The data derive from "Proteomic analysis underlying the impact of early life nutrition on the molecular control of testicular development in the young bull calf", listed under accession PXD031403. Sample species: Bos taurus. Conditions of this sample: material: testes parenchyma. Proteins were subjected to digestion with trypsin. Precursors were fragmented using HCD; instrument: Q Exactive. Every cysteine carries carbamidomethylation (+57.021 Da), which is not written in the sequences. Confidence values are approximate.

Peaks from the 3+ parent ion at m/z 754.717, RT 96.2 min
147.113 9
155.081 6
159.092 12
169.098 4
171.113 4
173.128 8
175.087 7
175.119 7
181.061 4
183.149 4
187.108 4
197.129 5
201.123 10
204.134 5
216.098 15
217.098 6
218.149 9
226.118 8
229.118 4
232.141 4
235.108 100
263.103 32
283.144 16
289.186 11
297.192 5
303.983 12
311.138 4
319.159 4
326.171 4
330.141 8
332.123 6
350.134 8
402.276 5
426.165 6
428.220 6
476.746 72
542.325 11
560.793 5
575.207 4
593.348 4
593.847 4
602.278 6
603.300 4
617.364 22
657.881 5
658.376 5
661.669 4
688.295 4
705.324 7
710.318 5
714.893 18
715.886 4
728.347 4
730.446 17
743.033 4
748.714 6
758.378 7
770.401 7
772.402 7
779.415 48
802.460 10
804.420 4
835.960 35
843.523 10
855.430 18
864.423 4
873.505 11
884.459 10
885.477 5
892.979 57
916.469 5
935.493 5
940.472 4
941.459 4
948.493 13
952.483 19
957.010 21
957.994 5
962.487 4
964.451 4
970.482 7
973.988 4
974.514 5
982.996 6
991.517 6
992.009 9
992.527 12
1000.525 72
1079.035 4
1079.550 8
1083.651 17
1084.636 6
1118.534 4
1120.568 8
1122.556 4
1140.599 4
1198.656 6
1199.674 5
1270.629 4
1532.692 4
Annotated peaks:
y1	147.113
y2	218.149
y3	289.186
y4	402.276
y6	617.364
y7	730.446
y8	843.523
y11 2+	593.348
y12 2+	657.881
y13 2+	714.893
y14 2+	779.415
y15 2+	835.960
y16 2+	892.979
y17 2+	957.010
y18 2+	1000.525
b2	263.103
b3	350.134
b6	705.324
b12 2+	710.318
b13	1532.692
y2-NH3	201.123
y14-H2O 2+	770.401
y16-NH3 2+	884.459
y17-NH3 2+	948.493
y18-H2O 2+	991.517
y18-NH3 2+	992.009
b3-H2O	332.123
b5-NH3	575.207
b6-NH3	688.295
a2	235.108
p-H2O 3+	748.714
int. SQ	216.098
int. SQN	330.141
y11 2+ iso1	593.847
Peptide call: DFSQNLENERDALLSQIAAK
Match probability: 0.99
PTMs: none
Calculated monoisotopic mass: 2261.1288 Da
Backbone bonds with an ion: 15 of 19
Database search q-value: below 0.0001
From protein: Golgin B1 (GOLGB1, A0AAA9SMB5)
Protein positions: 1871-1890
Taxon: Bos taurus
Measured neutral mass: 2261.129 Da